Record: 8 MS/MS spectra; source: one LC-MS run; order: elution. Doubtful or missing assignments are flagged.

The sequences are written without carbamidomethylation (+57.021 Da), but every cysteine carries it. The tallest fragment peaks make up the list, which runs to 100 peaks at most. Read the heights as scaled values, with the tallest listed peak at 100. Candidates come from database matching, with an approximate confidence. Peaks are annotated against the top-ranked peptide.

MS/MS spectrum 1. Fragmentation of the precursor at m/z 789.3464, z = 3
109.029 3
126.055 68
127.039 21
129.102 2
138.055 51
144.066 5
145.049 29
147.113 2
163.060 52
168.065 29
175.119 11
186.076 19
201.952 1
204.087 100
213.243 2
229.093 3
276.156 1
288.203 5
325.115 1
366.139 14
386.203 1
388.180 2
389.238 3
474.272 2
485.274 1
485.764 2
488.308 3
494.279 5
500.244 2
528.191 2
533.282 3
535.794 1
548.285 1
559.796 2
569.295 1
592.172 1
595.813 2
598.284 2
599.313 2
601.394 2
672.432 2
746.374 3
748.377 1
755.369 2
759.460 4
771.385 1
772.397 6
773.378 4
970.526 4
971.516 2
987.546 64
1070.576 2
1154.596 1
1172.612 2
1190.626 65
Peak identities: [(204.087, "oxonium HexNAc"), (1190.626, "Y1+"), (987.546, "Y0+"), (138.055, "oxonium HexNAc fragment"), (168.065, "oxonium HexNAc-2H2O"), (186.076, "oxonium HexNAc-H2O"), (366.139, "oxonium HexHexNAc"), (144.066, "oxonium HexNAc fragment"), (494.279, "Y0++"), (759.460, "y7+"), (389.238, "y3+"), (229.093, "b2+"), (488.308, "y4+"), (601.394, "y5+"), (595.813, "Y1++"), (599.313, "b6+"), (672.432, "y6+"), (147.113, "y1+"), (129.102, "y1-H2O+"), (528.191, "oxonium Hex2HexNAc"), (500.244, "b5+"), (386.203, "int. NSAL"), (276.156, "y2+")]
Proposed peptide: N[Glycan:HexNAc2Hex6]NSALVLEK
Probability correct: 90%
Theoretical neutral mass: 2365.0153 Da; Precursor error: +0.9 ppm; Matched intensity: 61%; Bond coverage: 7 of 8

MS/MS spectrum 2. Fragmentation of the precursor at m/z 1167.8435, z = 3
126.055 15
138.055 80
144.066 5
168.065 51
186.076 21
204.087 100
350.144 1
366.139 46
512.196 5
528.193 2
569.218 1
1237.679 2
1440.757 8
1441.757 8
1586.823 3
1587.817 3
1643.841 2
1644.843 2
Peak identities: no ion series assigned
Proposed peptide: not identified

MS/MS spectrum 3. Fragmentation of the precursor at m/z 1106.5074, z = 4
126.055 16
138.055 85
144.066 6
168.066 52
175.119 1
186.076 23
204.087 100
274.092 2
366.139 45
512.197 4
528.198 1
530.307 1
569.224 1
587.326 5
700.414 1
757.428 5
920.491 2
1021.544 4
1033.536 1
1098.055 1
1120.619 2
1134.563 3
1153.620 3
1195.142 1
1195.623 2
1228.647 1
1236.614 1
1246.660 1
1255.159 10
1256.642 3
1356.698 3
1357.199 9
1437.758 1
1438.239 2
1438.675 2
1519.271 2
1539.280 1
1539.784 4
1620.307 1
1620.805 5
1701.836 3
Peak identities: [(204.087, "oxonium HexNAc"), (138.055, "oxonium HexNAc fragment"), (168.066, "oxonium HexNAc-2H2O"), (366.139, "oxonium HexHexNAc"), (186.076, "oxonium HexNAc-H2O"), (1255.159, "Y1++"), (1357.199, "Y2++ isotope"), (144.066, "oxonium HexNAc fragment"), (757.428, "y8+"), (587.326, "y6+"), (1021.544, "y10+"), (1356.698, "Y2++"), (1153.620, "Y0++"), (920.491, "y9+"), (1120.619, "y11+"), (274.092, "oxonium NeuAc-H2O"), (528.198, "oxonium Hex2HexNAc"), (175.119, "y1+"), (530.307, "y5+"), (700.414, "y7+")]
Proposed peptide: IKPNGSNFTNIVTYGIGANGIR carrying about 2117 Da of N-glycan of unsettled composition
Probability correct: 90%

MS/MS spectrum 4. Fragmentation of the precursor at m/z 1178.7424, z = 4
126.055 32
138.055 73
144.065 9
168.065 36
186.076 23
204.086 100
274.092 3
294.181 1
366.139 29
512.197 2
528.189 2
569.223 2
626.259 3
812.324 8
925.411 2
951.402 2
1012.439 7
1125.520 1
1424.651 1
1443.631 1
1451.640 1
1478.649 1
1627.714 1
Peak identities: no ion series assigned
Proposed peptide: no reliable match

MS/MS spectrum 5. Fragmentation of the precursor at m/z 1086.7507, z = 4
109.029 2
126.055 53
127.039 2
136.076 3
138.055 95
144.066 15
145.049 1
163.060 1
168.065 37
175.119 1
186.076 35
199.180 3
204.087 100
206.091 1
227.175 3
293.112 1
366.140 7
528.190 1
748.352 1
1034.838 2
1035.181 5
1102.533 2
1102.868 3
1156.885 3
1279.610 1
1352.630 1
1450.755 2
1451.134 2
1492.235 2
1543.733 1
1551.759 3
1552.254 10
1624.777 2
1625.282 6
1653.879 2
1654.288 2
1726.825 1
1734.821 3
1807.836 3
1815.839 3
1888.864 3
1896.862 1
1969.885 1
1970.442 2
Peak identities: no ion series assigned
Proposed peptide: unassigned

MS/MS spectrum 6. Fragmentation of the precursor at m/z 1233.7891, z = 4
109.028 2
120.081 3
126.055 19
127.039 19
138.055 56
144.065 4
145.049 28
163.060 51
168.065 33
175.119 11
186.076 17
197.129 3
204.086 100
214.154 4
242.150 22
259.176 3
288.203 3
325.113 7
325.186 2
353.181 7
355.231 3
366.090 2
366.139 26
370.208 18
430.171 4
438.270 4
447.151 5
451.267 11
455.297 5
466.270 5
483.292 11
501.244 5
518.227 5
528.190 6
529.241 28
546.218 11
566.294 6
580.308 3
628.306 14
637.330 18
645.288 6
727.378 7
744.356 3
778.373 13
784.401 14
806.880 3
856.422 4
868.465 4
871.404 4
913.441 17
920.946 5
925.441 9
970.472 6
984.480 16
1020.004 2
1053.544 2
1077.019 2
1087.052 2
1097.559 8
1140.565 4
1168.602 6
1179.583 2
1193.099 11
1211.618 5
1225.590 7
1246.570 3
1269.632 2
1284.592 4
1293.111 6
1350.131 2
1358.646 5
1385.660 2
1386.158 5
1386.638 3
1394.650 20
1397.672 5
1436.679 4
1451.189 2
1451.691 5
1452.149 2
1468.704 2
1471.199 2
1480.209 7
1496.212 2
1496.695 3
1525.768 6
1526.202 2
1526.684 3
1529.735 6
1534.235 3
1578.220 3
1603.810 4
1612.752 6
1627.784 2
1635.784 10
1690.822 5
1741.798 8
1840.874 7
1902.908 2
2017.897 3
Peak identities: no ion series assigned
Proposed peptide: not identified

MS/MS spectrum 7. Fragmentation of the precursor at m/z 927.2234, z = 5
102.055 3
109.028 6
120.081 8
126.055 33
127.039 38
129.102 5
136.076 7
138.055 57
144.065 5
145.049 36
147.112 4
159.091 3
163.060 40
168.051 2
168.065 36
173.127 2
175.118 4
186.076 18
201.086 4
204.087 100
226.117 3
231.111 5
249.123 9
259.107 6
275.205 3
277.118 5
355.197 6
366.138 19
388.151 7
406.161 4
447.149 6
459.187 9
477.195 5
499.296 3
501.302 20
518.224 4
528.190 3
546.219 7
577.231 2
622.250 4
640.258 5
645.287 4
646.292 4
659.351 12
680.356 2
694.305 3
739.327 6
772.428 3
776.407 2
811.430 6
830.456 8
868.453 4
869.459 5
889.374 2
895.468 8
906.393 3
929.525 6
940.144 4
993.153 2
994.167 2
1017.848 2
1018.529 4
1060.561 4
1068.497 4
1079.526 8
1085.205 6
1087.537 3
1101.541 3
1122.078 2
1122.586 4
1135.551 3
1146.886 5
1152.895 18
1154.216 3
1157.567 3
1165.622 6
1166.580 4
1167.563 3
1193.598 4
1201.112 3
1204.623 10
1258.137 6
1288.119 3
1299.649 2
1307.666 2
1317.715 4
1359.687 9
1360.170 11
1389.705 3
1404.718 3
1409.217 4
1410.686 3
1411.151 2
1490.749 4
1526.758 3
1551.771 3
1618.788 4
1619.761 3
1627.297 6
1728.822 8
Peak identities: [(204.087, "oxonium HexNAc"), (138.055, "oxonium HexNAc fragment"), (168.065, "oxonium HexNAc-2H2O"), (501.302, "y4+"), (366.138, "oxonium HexHexNAc"), (186.076, "oxonium HexNAc-H2O"), (1152.895, "Y1+++"), (659.351, "y12++"), (1204.623, "y11+"), (249.123, "a2+"), (459.187, "b4-H2O+"), (830.456, "y7+"), (120.081, "immonium F"), (1728.822, "Y1++"), (388.151, "b3-H2O+"), (136.076, "immonium Y"), (1165.622, "y22++"), (1085.205, "Y0+++"), (929.525, "y8+"), (259.107, "b2-H2O+"), (1627.297, "Y0++"), (355.197, "int. PEK"), (1258.137, "y24++"), (739.327, "b6+"), (129.102, "y1-H2O+"), (477.195, "b4+"), (144.065, "oxonium HexNAc fragment"), (277.118, "b2+"), (640.258, "b5+"), (147.112, "y1+"), (622.250, "b5-H2O+"), (406.161, "b3+"), (1060.561, "y9+"), (1317.715, "y12+"), (1122.586, "y21++ isotope"), (201.086, "int. EA"), (1404.718, "y13+"), (1201.112, "y23++"), (102.055, "a1+"), (528.190, "oxonium Hex2HexNAc"), (275.205, "y2+"), (906.393, "b8-H2O+"), (1122.078, "y21++"), (1307.666, "y25++"), (993.153, "y28+++"), (776.407, "y14++")]
Proposed peptide: EFEAYVN[Glycan:HexNAc2Hex6]ASGEHGIVVFSLGSMVSEIPEKK
Probability correct: 90%
Theoretical neutral mass: 4631.0770 Da; Precursor error: +0.8 ppm; Matched intensity: 57%; Bond coverage: 18 of 29

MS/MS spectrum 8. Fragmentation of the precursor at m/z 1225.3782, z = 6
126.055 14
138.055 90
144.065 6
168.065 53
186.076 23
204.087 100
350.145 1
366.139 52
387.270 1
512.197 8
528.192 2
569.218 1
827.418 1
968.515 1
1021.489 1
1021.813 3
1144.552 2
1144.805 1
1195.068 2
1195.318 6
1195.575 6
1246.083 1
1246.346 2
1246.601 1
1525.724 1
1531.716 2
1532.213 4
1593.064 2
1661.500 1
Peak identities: no ion series assigned
Proposed peptide: no confident match

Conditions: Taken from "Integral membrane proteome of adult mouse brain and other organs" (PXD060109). Species: Mus musculus. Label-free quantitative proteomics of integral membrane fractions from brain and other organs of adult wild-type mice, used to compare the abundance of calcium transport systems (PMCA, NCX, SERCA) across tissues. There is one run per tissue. Conditions of this sample: genotype: wild type; material: kidney; extract: integral membrane fraction (carbonate-extracted); time: adult. The digesting enzyme was trypsin.